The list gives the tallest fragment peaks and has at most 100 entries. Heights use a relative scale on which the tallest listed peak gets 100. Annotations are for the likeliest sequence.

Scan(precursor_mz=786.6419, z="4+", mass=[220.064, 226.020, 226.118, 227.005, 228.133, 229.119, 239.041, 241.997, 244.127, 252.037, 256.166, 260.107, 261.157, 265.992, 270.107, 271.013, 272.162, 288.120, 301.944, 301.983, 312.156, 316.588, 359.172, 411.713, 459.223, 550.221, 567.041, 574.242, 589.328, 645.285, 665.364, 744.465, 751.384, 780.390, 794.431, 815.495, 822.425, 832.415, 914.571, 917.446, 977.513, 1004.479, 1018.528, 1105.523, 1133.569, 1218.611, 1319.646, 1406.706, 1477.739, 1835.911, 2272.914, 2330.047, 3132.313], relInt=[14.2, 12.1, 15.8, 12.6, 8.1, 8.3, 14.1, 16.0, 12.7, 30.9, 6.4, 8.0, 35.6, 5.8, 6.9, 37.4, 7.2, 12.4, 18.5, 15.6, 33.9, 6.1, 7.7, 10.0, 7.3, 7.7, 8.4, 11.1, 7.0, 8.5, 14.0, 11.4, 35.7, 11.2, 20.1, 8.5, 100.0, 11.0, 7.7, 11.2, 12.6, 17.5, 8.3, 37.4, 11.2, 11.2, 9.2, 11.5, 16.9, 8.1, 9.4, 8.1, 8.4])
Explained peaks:
internal IN	228.133
y2-NH3	244.127
y2	261.157
internal DTA-H2O	270.107
internal TAV	272.162
internal DTA	288.120
internal PVD	312.156
b7++	411.713
y8++	459.223
y6	665.364
b6	751.384
y7	780.390
a7	794.431
b7	822.425
y8	917.446
y9	1004.479
b9	1018.528
y10	1105.523
b10	1133.569
y11	1218.611
y12	1319.646
y13	1406.706
y14	1477.739
Candidate: LENRTHAPVDFDTAVASTITSHDAGYINK
Reliability: 0.99
Modifications: none
Formula: C136H211N39O47
Share of listed intensity explained: 56%
Bond coverage: 14 of 28
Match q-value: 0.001

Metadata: Conditions of this sample: organism: microbial community (aerobic granular sludge); extract: cation exchange resin layer extraction, protein. Protease: trypsin. Instrument for these spectra: Q Exactive HF.